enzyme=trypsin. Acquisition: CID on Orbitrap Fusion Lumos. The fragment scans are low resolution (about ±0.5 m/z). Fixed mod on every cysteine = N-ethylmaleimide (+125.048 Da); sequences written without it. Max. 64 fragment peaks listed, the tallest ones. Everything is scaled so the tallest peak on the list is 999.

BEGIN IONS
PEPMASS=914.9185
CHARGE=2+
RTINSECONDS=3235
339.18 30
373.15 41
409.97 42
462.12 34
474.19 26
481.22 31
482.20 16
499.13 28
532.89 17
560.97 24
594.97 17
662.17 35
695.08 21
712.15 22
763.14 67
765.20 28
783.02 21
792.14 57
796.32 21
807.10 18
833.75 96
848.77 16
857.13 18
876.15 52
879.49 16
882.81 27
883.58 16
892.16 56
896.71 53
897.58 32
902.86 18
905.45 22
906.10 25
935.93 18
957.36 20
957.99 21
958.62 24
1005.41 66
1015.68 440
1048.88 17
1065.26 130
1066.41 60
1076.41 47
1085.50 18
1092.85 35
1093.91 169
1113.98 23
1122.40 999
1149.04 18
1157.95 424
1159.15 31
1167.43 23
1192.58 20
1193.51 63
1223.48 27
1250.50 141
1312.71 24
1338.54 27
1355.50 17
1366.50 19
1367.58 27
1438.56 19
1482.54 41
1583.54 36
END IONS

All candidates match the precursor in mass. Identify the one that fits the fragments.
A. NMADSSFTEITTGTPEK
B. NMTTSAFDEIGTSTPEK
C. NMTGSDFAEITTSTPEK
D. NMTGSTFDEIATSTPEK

The answer is C. In terms of matched b and y ions, the counts are 7 for A, 12 for B, 16 for C and 10 for D.

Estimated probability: 99%
Matched peaks: 373.15: y3, 474.19: y4, 560.97: y5, 662.17: y6, 763.14: y7, 792.14: y15 2+, 1005.41: y9, 1076.41: y10, 1167.43: b11, 1223.48: y11, 1250.50: b12-H2O, 1355.50: b13, 1482.54: y14, 1583.54: y15